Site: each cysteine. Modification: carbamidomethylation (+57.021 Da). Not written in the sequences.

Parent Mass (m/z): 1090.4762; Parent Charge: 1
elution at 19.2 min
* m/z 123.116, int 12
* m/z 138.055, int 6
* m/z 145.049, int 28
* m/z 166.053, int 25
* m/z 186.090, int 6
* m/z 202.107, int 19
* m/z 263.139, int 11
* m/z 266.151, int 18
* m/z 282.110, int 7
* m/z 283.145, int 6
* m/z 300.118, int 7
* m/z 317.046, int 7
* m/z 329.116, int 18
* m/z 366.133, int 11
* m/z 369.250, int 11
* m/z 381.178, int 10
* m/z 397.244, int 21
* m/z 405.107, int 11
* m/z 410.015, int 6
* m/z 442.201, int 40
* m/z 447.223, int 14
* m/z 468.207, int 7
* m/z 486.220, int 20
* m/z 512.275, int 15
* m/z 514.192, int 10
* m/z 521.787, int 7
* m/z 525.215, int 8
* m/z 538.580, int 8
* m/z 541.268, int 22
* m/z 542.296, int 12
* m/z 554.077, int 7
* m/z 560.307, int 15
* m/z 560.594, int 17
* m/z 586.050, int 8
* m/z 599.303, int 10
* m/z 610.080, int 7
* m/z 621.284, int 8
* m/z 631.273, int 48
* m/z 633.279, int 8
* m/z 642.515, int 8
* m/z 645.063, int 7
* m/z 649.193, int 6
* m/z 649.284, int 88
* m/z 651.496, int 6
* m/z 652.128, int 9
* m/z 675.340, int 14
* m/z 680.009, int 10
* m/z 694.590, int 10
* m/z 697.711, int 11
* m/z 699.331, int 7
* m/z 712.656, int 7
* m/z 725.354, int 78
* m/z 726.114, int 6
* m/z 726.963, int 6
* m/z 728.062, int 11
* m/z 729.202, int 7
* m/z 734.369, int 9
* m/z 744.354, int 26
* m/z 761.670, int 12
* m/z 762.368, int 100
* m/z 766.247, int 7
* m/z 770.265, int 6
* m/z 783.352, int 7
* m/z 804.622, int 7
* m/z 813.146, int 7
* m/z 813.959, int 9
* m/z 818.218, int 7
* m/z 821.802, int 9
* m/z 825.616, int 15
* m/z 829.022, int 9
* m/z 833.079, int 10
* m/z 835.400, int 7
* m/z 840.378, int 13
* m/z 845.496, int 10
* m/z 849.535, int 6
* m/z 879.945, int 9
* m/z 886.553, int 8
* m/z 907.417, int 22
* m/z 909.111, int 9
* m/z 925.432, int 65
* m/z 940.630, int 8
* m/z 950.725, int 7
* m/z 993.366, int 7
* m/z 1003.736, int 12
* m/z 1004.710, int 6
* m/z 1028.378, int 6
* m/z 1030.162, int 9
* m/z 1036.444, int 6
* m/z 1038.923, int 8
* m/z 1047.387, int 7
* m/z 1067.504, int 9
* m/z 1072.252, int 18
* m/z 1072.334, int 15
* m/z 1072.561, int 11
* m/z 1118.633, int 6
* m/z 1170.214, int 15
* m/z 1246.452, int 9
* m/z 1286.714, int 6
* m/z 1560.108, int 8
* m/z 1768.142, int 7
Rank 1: YSDPSVLYM[Oxidation] - high, 99%
PTMs: oxidation on M9; Formula: C49H71N9O17S; Calculated mass: 1089.4689 Da; Error: +0.1 ppm; Bond coverage: 6 of 8; Protein: Histone deacetylase 4 (HDAC4, P56524); Position in protein: 852-860; Protein's organism: Homo sapiens; Order not shown by the fragments: Y1-S2, P4-S5
Interpreted peaks:
166.053  y1
282.110  int(SDP-H2O)
300.118  int(SDP)
329.116  y2
366.133  b3
397.244  int(PSVL)
442.201  y3
541.268  y4
560.307  int(PSVLY)
621.284  a6
631.273  b6-H2O
649.284  b6
725.354  y6
734.369  a7
744.354  b7-H2O
762.368  b7
840.378  y7
907.417  b8-H2O
925.432  b8

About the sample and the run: The sample derives from Homo sapiens. Sample conditions: strain: A375; material: melanoma cells; genotype: wild type; extract: MHC class I immunopeptides (mild acid elution); method: Orbitrap Astral, data dependent acquisition. Peptides analyzed as is, no protease digest. Frag. method: HCD.